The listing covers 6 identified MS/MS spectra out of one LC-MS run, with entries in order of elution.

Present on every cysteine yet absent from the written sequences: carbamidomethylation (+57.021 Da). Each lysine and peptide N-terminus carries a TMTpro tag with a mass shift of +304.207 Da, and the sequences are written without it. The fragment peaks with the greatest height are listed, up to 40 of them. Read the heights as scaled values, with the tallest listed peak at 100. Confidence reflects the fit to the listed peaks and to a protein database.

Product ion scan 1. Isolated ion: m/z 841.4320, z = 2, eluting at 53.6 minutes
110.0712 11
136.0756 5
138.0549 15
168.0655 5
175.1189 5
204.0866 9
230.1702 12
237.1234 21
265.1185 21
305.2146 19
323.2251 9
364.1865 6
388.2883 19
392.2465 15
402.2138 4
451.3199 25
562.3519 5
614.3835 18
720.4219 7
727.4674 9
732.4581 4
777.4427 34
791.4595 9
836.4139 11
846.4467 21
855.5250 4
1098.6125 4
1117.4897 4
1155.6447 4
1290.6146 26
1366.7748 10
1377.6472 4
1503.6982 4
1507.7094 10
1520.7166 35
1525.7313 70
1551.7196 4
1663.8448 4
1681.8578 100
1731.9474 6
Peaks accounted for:
y1+: 175.1189
tag ion: 305.2146
b1+: 392.2465
y3-NH3+: 402.2138
b5+: 836.4139
y8+: 846.4467
y12+: 1290.6146
parent+: 1681.8578
Proposed peptide: SPSMEPSAATPFR
Confidence: 90%
Other possibilities: none close
Precursor mass error: +1.7 ppm
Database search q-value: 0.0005
Source protein: DAB2 interacting protein (Dab2ip, A0A8I6A0J3)

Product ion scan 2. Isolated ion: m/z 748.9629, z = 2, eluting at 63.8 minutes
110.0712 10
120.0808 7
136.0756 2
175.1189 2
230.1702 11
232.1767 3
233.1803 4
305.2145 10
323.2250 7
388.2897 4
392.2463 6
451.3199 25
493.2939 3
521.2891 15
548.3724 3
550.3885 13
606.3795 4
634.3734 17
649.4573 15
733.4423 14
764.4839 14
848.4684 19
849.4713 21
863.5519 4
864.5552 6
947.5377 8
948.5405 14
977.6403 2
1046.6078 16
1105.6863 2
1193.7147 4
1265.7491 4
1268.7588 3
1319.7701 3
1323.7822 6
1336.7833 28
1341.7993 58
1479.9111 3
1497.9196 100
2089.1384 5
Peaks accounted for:
tag ion: 305.2145
b1+: 392.2463
y1+: 451.3199
a2+: 493.2939
b2+: 521.2891
y2+: 550.3885
a3+: 606.3795
b3+: 634.3734
y3+: 649.4573
b4+: 733.4423
y4+: 764.4839
b5+: 848.4684
y5+: 863.5519
b6+: 947.5377
b7+: 1046.6078
y7+: 1105.6863
Proposed peptide: SEIVDVVK
Confidence: 99%
Other possibilities: none close
Precursor mass error: +0.4 ppm
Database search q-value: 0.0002

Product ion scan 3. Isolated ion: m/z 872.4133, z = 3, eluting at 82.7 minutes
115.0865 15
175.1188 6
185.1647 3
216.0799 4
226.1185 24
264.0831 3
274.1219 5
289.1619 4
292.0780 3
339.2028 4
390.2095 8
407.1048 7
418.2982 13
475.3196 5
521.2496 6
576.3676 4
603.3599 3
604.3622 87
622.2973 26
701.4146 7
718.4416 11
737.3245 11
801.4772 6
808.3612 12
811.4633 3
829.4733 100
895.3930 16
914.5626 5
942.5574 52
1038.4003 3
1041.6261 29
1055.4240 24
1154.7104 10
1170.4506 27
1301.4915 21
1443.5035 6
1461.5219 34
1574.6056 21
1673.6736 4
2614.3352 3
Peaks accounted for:
y1+: 175.1188
int(PQ): 226.1185
int(CM-CO): 264.0831
int(IC): 274.1219
y2+: 289.1619
int(CM): 292.0780
int(PQL): 339.2028
y3+: 390.2095
int(CMD): 407.1048
b1+: 418.2982
b2+: 475.3196
y4+: 521.2496
a3+: 576.3676
b3+: 604.3622
y5+: 622.2973
b4+: 701.4146
y6+: 737.3245
a5+: 801.4772
y7+: 808.3612
b5-H2O+: 811.4633
b5+: 829.4733
y8+: 895.3930
a6+: 914.5626
b6+: 942.5574
y9-NH3+: 1038.4003
b7+: 1041.6261
y9+: 1055.4240
b8+: 1154.7104
y10+: 1170.4506
y11+: 1301.4915
y12-H2O+: 1443.5035
y12+: 1461.5219
y13+: 1574.6056
y14+: 1673.6736
Proposed peptide: IGEPQLVICMDCSADTMTNR
Confidence: 99%
Other possibilities: none close
Precursor mass error: -0.1 ppm
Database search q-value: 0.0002
Source protein: Adenylate kinase 5 (Ak5, A0A8I6GL77)

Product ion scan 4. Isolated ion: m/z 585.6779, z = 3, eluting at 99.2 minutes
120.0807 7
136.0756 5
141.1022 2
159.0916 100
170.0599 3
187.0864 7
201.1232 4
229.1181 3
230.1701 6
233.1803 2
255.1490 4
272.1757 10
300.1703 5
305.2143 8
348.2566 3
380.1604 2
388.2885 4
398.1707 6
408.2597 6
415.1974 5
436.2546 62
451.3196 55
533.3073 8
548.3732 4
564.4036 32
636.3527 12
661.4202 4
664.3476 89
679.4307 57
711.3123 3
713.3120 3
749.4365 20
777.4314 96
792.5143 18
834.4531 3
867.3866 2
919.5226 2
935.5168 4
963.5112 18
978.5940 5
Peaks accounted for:
immonium W: 159.0916
int(LD-CO): 201.1232
int(LD): 229.1181
int(IW-CO): 272.1757
int(IW): 300.1703
tag ion: 305.2143
a1+: 408.2597
int(WLD): 415.1974
b1+: 436.2546
y1+: 451.3196
b2+: 533.3073
y2+: 564.4036
a3+: 636.3527
y3-H2O+: 661.4202
b3+: 664.3476
y3+: 679.4307
a4+: 749.4365
b4+: 777.4314
y4+: 792.5143
a5+: 935.5168
b5+: 963.5112
y5+: 978.5940
Proposed peptide: MPMIWLDLK
Confidence: 99%
Other possibilities: none close
Precursor mass error: -0.1 ppm
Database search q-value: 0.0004
Source protein: Tyrosine-protein phosphatase non-receptor type 23 (Ptpn23, F1M951)

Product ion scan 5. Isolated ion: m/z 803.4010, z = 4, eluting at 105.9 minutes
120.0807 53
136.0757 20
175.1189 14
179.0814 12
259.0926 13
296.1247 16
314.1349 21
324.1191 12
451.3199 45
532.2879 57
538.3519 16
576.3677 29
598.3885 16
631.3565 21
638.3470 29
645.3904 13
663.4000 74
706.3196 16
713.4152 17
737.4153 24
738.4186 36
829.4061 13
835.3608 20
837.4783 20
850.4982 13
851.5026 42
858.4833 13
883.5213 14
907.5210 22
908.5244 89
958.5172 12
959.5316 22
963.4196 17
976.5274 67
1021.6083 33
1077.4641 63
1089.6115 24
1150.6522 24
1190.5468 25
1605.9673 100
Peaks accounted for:
y1+: 175.1189
int(PTD-H2O): 296.1247
int(PTD): 314.1349
b3+: 576.3677
b4-H2O+: 645.3904
b4+: 663.4000
y5+: 706.3196
y6+: 835.3608
b7-H2O+: 958.5172
y7+: 963.4196
b7+: 976.5274
y8+: 1077.4641
b8+: 1089.6115
y9+: 1190.5468
Proposed peptide: ATVSPTDILSEISECLINQECEEIR
Confidence: 90%
Other possibilities: none close
Precursor mass error: -0.2 ppm
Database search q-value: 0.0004

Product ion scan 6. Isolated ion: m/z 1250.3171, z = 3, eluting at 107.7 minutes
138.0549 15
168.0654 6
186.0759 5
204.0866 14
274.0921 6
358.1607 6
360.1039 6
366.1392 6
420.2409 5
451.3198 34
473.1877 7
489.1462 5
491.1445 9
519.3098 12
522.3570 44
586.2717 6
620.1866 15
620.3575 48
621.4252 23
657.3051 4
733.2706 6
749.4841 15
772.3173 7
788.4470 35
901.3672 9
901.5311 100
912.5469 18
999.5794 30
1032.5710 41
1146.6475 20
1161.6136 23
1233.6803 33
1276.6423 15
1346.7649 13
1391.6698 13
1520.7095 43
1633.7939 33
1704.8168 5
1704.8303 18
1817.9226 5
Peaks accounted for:
int(DEL): 358.1607
int(EDD): 360.1039
b1+: 420.2409
y1+: 451.3198
int(DDEL): 473.1877
int(EDDE): 489.1462
int(MEDD): 491.1445
b2+: 519.3098
y2+: 522.3570
b3+: 620.3575
y3+: 621.4252
y4+: 749.4841
b5+: 788.4470
b6+: 901.5311
y5+: 912.5469
y6+: 999.5794
b7+: 1032.5710
y7+: 1146.6475
b8+: 1161.6136
y8+: 1233.6803
b9+: 1276.6423
y9+: 1346.7649
b10+: 1391.6698
b11+: 1520.7095
b12+: 1633.7939
b13+: 1704.8303
b14+: 1817.9226
Proposed peptide: DVTPAIMEDDELALDLEDLLSFSYQVAK
Confidence: 99%
Other possibilities: none close
Precursor mass error: -0.2 ppm
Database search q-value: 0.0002
Source protein: Mast/stem cell growth factor receptor (Kit, Q63116)

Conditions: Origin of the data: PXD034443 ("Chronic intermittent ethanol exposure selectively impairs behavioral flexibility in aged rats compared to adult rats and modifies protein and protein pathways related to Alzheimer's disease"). The sample comes from Rattus norvegicus. Sample details: material: hippocampus; time: young adult (8 weeks old at start); tmt mix: ethanol gavage and water gavage rats; fraction: 23. Digestion: trypsin. The instrument used was Q Exactive HF.